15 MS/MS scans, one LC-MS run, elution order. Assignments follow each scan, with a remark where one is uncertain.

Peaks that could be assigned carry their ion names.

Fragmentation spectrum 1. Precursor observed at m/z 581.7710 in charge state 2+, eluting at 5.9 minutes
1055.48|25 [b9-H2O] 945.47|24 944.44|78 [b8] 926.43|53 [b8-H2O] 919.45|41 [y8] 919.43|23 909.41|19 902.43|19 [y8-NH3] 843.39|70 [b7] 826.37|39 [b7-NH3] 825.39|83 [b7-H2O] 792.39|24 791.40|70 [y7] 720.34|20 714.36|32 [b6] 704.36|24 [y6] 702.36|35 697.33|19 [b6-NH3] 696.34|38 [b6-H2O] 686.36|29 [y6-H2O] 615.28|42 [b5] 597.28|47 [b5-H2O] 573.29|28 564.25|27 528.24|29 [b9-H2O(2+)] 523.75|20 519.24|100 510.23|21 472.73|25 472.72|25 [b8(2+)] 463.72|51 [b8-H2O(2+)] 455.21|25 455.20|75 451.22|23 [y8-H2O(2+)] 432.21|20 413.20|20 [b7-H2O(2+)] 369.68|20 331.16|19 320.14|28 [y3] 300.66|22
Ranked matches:
1. ENQSRVETEA, 99%

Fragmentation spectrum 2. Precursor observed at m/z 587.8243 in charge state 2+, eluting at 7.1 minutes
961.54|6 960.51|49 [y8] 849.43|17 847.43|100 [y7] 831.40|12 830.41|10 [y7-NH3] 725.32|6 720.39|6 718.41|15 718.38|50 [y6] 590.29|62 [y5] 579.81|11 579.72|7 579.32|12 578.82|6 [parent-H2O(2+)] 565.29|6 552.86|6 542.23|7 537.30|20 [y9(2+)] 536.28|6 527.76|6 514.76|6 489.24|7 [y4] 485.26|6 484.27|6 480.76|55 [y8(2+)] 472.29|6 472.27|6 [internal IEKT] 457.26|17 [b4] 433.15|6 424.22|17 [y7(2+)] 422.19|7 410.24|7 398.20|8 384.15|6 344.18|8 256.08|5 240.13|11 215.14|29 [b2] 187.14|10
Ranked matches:
1. TLIEKTNAER, 98%

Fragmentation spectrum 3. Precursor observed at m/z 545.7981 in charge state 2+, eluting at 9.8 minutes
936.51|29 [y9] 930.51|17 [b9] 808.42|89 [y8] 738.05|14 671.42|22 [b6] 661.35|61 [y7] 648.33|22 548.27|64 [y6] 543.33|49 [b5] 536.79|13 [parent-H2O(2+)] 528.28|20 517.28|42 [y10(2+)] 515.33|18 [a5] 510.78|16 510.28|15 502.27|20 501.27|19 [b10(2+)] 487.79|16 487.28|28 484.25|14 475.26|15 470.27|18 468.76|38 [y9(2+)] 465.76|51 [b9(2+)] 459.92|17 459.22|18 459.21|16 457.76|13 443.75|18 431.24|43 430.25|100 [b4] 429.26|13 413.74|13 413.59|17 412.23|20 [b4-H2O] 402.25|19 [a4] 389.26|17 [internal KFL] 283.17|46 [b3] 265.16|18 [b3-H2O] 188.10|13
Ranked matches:
1. GPKFLKSGDAA, 99%

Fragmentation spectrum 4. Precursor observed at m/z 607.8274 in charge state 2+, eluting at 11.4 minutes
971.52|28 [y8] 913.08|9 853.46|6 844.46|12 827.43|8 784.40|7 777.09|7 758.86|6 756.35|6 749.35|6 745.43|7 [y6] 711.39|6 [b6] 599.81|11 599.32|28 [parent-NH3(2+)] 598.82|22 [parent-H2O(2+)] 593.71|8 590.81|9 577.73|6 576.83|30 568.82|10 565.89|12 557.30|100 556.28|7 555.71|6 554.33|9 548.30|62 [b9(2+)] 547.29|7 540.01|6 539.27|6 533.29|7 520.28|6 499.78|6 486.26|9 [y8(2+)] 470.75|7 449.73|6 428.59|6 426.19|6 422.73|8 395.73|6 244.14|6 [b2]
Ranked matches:
1. SRPEIQRLDT, 70%

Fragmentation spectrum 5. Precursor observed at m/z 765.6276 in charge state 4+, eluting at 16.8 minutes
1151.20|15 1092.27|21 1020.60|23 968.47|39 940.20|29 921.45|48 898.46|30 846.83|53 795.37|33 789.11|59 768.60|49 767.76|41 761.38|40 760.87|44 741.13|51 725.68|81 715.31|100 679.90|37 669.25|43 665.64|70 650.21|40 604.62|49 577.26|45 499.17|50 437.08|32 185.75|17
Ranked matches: no confident match

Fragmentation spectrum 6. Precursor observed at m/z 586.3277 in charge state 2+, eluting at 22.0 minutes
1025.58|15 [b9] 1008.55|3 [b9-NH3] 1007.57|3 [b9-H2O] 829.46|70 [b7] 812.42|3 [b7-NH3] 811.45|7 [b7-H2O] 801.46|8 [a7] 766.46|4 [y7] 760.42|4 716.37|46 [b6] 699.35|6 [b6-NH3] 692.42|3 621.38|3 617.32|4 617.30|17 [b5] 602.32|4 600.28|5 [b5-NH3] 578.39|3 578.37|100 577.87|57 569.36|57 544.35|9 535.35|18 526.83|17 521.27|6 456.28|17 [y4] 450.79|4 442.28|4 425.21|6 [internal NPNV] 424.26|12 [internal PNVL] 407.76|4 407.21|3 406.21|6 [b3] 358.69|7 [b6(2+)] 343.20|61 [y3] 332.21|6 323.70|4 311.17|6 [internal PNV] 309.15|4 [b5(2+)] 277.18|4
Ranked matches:
1. KYNPNVLPVQ, 95%

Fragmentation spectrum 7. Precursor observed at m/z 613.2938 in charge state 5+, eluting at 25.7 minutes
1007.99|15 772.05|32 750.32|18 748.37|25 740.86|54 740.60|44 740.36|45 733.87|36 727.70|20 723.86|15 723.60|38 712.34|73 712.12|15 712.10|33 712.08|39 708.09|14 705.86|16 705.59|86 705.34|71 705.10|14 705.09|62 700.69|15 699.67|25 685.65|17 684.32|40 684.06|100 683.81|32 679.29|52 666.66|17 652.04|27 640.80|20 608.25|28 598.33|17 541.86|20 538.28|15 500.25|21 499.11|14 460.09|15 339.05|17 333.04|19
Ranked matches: no peptide assigned

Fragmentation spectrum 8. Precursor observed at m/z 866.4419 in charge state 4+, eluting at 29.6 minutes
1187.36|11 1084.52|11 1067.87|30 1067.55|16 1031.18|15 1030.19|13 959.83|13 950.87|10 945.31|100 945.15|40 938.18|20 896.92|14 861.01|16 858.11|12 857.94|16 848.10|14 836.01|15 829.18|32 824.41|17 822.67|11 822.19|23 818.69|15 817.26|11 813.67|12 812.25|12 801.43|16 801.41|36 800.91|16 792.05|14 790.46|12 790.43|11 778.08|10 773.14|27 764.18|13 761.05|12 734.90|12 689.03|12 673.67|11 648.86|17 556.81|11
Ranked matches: unidentified

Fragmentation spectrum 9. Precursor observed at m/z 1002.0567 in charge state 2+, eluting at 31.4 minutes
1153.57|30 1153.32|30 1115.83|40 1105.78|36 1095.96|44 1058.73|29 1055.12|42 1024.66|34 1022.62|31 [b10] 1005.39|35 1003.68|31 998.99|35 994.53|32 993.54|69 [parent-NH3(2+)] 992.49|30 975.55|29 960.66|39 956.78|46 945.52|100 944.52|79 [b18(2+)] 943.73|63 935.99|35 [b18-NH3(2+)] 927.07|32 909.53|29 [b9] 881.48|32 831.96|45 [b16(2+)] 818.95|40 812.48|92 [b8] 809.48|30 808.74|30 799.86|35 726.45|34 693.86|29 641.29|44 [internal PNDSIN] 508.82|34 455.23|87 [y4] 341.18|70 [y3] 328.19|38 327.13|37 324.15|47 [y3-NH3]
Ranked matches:
1. KPTVTVVSPLPNDSINPQP, 85%

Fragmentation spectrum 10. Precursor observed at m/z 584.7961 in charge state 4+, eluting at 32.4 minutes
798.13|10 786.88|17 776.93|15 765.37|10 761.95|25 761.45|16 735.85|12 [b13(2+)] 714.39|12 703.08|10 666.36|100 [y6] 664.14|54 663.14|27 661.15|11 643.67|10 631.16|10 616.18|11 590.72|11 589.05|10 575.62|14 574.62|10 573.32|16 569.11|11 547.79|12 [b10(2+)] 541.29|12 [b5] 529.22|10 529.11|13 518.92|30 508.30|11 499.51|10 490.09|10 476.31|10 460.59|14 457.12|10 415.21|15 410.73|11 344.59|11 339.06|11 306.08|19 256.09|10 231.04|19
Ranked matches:
1. KAGHFPNTQLFDNTVGAYRSL, 60%

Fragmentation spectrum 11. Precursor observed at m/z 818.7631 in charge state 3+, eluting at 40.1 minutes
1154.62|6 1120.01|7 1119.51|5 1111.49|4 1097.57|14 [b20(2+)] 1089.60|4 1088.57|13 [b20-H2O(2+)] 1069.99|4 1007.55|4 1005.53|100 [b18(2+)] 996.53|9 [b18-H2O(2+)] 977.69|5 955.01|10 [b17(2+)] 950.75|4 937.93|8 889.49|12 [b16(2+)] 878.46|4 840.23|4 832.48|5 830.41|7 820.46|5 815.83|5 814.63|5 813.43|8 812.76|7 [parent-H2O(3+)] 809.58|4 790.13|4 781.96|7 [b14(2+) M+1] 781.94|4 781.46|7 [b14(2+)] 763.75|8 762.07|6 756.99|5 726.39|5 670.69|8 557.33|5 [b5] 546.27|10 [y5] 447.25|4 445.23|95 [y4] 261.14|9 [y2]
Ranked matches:
1. KDVTLPLEAERPLVTDMTPSLE, 90%

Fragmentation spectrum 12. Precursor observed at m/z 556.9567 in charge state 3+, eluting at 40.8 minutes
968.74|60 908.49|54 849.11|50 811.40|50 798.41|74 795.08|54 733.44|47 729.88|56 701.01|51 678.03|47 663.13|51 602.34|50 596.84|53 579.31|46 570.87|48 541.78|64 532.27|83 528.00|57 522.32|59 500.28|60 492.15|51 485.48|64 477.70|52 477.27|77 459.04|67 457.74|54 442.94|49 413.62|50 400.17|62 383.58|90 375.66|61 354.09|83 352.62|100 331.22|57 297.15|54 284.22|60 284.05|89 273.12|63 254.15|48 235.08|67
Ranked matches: unassigned

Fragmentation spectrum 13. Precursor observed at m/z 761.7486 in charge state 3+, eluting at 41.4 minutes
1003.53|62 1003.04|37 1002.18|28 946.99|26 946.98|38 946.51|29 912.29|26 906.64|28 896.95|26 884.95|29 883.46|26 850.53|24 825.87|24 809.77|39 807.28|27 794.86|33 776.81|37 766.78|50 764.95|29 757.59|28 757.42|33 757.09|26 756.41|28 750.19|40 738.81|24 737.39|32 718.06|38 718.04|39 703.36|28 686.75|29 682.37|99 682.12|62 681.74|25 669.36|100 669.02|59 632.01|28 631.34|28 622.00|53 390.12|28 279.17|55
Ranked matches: not identified

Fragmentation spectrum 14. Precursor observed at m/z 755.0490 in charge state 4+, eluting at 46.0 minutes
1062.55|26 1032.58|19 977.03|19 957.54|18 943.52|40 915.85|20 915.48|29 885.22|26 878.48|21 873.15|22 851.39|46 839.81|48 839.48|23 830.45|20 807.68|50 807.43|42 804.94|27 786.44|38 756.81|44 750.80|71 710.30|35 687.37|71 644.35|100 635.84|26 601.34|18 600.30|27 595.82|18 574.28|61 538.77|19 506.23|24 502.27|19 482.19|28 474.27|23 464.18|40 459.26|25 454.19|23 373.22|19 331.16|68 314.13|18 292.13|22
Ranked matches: none found

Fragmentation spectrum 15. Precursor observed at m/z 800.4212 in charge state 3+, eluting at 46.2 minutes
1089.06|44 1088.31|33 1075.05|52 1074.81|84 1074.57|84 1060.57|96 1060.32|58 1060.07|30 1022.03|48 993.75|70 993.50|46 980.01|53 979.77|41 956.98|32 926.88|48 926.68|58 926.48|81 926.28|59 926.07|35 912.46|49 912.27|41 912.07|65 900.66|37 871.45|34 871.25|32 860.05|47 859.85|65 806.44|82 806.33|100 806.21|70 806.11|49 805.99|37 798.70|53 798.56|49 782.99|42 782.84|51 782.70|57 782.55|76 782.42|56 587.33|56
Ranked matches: none found

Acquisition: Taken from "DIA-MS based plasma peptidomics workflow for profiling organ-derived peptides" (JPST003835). Source organism: Mus musculus. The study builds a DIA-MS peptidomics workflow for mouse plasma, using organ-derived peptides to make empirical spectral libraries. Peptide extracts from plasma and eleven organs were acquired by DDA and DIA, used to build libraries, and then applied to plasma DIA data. Sample conditions: material: kidney; extract: endogenous peptide extract. Protease treatment was omitted before the peptides were measured. The spectra were recorded on timsTOF HT.